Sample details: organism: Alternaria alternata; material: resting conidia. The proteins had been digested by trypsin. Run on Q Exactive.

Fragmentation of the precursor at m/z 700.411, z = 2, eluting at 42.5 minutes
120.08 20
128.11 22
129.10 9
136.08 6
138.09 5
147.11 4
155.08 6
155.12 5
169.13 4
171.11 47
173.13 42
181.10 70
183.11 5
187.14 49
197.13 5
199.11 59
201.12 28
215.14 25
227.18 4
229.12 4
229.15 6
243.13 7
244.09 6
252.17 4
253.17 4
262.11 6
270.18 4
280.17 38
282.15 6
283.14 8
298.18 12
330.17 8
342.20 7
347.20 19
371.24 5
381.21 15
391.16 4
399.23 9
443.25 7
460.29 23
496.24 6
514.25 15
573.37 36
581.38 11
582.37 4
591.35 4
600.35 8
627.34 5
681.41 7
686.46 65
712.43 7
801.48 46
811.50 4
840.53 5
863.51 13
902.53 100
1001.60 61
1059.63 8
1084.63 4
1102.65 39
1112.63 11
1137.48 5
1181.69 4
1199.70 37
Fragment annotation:
347.20 → y3 +RAT
460.29 → y4 +I
573.37 → y5 +I
686.46 → y6 +I
801.48 → y7 +D
902.53 → y8 +T
1001.60 → y9 +V
1102.65 → y10 +T
1199.70 → y11 +P
600.35 → y11++
201.12 → b2 +VT
298.18 → b3 +P
399.23 → b4 +T
1084.63 → y10-H2O
1181.69 → y11-H2O
591.35 → y11-H2O++
183.11 → b2-H2O
280.17 → b3-H2O
381.21 → b4-H2O
173.13 → a2
270.18 → a3
171.11 → TP-CO internal
181.10 → TP-H2O internal
199.11 → TP internal
227.18 → II internal
229.12 → DI internal
342.20 → DII internal
514.25 → PTVTD internal
627.34 → PTVTDI internal
Likeliest peptide: VTPTVTDIIIRAT
Probability: 0.99
Modified residues: none | Calculated mass: 1398.8082 Da | Matched intensity: 72% | Bond coverage: 9 of 12 | Neutral mass: 1398.807 Da